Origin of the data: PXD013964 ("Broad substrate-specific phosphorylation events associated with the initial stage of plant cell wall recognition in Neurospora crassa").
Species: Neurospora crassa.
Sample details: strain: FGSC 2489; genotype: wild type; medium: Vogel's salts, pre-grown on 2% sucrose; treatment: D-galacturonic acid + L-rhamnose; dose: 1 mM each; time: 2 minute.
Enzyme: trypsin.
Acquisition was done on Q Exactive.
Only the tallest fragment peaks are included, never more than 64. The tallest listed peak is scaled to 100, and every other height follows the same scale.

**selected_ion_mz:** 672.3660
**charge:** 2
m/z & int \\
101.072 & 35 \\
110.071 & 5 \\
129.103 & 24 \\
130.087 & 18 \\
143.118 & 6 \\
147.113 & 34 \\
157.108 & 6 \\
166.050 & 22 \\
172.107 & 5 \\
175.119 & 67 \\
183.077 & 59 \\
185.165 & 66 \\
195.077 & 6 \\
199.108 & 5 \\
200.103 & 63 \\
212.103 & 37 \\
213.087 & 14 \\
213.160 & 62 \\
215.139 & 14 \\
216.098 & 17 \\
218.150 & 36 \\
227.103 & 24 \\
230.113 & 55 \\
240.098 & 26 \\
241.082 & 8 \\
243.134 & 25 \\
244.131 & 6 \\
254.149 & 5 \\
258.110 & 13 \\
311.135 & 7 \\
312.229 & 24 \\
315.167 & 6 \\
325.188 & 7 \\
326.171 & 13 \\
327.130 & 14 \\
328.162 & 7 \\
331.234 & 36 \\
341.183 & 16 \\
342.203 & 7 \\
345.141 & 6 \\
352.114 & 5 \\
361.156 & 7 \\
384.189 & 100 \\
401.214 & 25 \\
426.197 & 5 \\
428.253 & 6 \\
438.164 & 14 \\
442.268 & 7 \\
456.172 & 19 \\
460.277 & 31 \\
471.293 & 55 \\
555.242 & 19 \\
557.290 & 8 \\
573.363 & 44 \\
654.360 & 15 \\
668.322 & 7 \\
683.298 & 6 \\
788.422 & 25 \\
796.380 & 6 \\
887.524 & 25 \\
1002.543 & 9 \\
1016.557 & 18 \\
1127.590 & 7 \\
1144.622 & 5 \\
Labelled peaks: 147.113 y1 +K | 218.150 y2 +A | 331.234 y3 +L | 460.277 y4 +E | 573.363 y5 +L | 887.524 y8 +SQV | 1016.557 y9 +E | 1144.622 y10 +Q | 200.103 b2 +AQ | 328.162 b3 +Q | 129.103 y1-H2O | 130.087 y1-NH3 | 442.268 y4-H2O | 1127.590 y10-NH3 | 183.077 b2-NH3 | 311.135 b3-NH3 | 172.107 a2 | 315.167 int SQV | 327.130 int QES-H2O | 342.203 int VLE | 345.141 int QES | 428.253 int SQVL | 101.072 Q immonium
Likeliest peptide: AQQESQVLELAK
Chance of being right: 90%
PTMs: none; Elemental formula: C57H98N16O21; Error: +6.1 ppm; Explained intensity: 36%; Cleavages seen: 8 of 11; Measured neutral mass: 1342.717 Da